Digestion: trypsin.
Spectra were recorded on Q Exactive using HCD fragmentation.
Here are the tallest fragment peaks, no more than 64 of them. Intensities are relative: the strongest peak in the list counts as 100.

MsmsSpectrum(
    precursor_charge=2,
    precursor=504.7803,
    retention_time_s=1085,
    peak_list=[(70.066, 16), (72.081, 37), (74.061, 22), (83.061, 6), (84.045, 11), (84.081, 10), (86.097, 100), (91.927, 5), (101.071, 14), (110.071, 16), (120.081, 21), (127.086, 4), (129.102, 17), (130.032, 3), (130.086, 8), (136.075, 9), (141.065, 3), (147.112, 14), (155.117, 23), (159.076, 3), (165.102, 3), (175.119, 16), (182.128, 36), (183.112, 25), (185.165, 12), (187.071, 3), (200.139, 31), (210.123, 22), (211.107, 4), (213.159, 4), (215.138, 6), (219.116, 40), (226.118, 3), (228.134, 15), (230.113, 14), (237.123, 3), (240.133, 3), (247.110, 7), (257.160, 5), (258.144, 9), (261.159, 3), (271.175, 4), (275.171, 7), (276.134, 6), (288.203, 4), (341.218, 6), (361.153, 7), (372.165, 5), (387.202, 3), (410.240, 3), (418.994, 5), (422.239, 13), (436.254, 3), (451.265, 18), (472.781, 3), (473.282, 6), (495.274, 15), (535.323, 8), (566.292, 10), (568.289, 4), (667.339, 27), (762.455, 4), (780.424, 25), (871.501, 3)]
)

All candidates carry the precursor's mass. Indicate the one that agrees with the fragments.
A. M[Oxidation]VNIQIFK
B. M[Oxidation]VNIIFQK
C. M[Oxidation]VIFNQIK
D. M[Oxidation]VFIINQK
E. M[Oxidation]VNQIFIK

Option B. Compare the matched b and y ions: 5 for A, 7 for B, 3 for C, 4 for D and 4 for E.

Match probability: 0.99
Annotated peaks: 147.112 y1 | 275.171 y2 | 422.239 y3 | 535.323 y4 | 762.455 y6 | 247.110 b2 | 361.153 b3 | 129.102 y1-H2O | 130.086 y1-NH3 | 257.160 y2-H2O | 258.144 y2-NH3 | 183.112 b2-CH4SO | 410.240 b4-CH4SO | 219.116 a2 | 472.781 prec-CH4SO++ | 341.218 int(NII) | 72.081 imm. V | 84.045 imm. Q-NH3 | 84.081 imm. K-NH3 | 86.097 imm. L/I | 101.071 imm. Q | 120.081 imm. F